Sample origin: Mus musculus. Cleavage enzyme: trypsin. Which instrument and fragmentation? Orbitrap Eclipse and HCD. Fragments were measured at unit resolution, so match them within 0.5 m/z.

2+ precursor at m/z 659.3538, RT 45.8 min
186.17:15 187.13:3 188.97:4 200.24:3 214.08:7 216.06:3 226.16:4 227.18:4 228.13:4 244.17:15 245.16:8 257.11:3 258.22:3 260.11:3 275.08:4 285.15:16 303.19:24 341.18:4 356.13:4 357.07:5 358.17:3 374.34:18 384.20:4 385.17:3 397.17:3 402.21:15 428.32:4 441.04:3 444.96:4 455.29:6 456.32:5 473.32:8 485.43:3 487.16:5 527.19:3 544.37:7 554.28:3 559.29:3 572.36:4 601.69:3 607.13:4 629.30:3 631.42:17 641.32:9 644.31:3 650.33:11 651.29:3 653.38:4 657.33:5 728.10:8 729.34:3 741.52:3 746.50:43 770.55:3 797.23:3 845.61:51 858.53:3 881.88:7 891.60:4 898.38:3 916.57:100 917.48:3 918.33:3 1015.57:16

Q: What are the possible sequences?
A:
- STNVAVDSGGGLLK 0.99

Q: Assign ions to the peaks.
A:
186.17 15 ?
187.13 3 ?
188.97 4 ?
200.24 3 ?
214.08 7 ?
216.06 3 ?
226.16 4 ?
227.18 4 ?
228.13 4 ?
244.17 15 ?
245.16 8 ?
257.11 3 ?
258.22 3 ?
260.11 3 ?
275.08 4 ?
285.15 16 b3-H2O
303.19 24 b3
341.18 4 ?
356.13 4 ?
357.07 5 ?
358.17 3 ?
374.34 18 ?
384.20 4 b4-H2O
385.17 3 ?
397.17 3 ?
402.21 15 b4
428.32 4 ?
441.04 3 ?
444.96 4 ?
455.29 6 b5-H2O
456.32 5 ?
473.32 8 b5
485.43 3 ?
487.16 5 ?
527.19 3 ?
544.37 7 ?
554.28 3 b6-H2O
559.29 3 ?
572.36 4 b6
601.69 3 ?
607.13 4 ?
629.30 3 ?
631.42 17 y7
641.32 9 ?
644.31 3 ?
650.33 11 precursor-H2O^2
651.29 3 ?
653.38 4 ?
657.33 5 ?
728.10 8 ?
729.34 3 ?
741.52 3 ?
746.50 43 y8
770.55 3 ?
797.23 3 ?
845.61 51 y9
858.53 3 ?
881.88 7 ?
891.60 4 ?
898.38 3 ?
916.57 100 y10
917.48 3 ?
918.33 3 ?
1015.57 16 y11